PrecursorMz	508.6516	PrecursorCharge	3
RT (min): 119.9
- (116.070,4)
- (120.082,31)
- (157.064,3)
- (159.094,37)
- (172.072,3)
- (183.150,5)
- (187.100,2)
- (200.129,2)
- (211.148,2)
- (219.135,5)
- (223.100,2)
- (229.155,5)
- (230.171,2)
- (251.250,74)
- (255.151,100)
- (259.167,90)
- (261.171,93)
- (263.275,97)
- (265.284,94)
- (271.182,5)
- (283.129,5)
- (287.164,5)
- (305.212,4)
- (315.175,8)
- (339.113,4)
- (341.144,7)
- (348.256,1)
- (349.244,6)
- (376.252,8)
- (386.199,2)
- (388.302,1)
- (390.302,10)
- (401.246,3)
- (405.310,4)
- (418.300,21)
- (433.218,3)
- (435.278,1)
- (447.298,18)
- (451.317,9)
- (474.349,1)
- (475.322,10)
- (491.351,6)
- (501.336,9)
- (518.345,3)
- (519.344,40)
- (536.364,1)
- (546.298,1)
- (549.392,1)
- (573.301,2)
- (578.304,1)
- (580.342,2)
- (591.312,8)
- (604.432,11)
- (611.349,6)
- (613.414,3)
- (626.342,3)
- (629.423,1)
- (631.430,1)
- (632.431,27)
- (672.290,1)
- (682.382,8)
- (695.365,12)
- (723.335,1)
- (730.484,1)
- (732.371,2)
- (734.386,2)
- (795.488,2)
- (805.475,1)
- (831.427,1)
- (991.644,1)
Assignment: (+304.21)-ITIPLAC(+57.02)K(+304.21) (prob. 99%)
Modified residues: a TMTpro tag on the N-terminus, carbamidomethylation on C7 and a TMTpro tag on K8; Calculated monoisotopic mass: 1522.9402 Da; Mass error: -4.7 ppm; Intensity explained: 16%; Bonds covered: 6 of 7; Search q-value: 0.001; Precursor neutral mass: 1522.933 Da; Order not shown by the fragments: P4-L5
Marked peaks: 305.212 [cleaved tag] | 390.302 [a1] | 418.300 [b1] | 451.317 [y1] | 491.351 [a2] | 501.336 [b2-H2O] | 519.344 [b2] | 604.432 [a3] | 611.349 [y2] | 632.431 [b3] | 682.382 [y3]

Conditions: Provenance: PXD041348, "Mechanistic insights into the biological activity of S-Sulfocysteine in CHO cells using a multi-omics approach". The sample derives from Cricetulus griseus. Conditions of this sample: run type: fraction series; strain: CHO-K1 GS; material: cells; extract: tryptic peptides, high pH reversed-phase fraction; fraction: fraction 4. The enzyme used for digestion was trypsin. The mass spectrometer was timsTOF Pro.